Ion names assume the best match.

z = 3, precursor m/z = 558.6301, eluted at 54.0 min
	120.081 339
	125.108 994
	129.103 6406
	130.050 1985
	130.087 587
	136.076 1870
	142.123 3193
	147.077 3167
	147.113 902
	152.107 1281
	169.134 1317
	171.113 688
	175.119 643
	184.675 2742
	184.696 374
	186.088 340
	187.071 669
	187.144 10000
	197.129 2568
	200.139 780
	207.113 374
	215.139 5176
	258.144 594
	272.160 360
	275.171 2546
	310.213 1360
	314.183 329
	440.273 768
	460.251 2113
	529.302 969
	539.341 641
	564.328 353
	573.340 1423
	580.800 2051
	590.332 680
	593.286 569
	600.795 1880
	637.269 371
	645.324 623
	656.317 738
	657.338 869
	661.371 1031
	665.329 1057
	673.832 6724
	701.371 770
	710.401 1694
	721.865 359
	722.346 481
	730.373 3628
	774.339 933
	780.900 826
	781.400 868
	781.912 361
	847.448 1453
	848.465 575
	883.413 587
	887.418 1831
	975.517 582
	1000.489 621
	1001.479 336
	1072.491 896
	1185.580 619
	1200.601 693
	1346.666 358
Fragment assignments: 147.077 y1 | 275.171 y2 | 460.251 y5 | 573.340 y6 | 710.401 y7 | 847.448 y8 | 975.517 y9 | 580.800 y11++ | 645.324 y12++ | 1346.666 y13 | 673.832 y13++ | 730.373 y14++ | 780.900 y15++ | 215.139 b2 | 130.050 y1-NH3 | 258.144 y2-NH3 | 721.865 y14-NH3++ | 197.129 b2-H2O | 310.213 b3-H2O | 187.144 a2 | 171.113 int IG | 186.088 int GQ | 187.071 int GE | 200.139 int AK | 272.160 int TIG | 314.183 int GGAK | 781.400 y15++ isotope
Best candidate: LTIGEGQQHHLGGAKQ
P(correct): 99%
Could also be: n/a
Modifications: none | Formula: C71H116N24O23 | Calculated monoisotopic mass: 1672.8645 Da | Measured neutral mass: 1672.868 Da | Order not shown by the fragments: G6-Q7, G12-A14

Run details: The material is from Homo sapiens. Conditions of this sample: material: high-grade serous ovarian tumour tissue; clinical group: high-grade serous ovarian cancer. Fragmentation by HCD.